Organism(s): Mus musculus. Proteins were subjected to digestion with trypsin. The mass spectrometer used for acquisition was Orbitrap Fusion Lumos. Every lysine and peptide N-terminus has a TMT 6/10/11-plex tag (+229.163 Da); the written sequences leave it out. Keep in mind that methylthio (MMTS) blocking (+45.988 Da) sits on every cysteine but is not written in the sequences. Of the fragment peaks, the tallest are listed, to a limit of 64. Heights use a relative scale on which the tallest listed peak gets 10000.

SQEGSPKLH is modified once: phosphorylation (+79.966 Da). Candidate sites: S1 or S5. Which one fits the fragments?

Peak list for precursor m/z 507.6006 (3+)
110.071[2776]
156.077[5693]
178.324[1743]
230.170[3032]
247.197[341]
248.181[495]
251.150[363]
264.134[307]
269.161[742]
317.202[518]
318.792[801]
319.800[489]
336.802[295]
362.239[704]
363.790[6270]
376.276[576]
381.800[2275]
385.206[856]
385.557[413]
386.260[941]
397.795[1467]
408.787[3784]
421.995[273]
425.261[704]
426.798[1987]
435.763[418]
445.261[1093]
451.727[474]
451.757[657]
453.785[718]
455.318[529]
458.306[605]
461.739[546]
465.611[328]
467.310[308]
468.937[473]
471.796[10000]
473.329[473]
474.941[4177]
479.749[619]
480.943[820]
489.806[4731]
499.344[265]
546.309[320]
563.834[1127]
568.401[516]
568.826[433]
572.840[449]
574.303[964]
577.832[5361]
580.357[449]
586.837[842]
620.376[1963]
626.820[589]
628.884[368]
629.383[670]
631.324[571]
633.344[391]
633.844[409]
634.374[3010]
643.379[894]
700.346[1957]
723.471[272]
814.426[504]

b2 at 445.261, b3 at 574.303 and b4 at 631.324 can be matched with the modification on S5, but not with it on S1. Site: S5. Peptide: SQEGS[+79.9663]PKLH.

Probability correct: 0.99
What each peak is:
mz,ion
110.071,H immonium
156.077,y1
230.170,whole tag
251.150,y2-H2O
269.161,y2
317.202,b1
362.239,y4^2
425.261,y6-H3PO4^2
445.261,b2
474.941,prec-H3PO4^3
546.309,a3
568.401,internal PKL
574.303,b3
577.832,b7-H3PO4^2
626.820,b7^2
631.324,b4
634.374,b8-H3PO4^2
700.346,b5-H3PO4
723.471,y4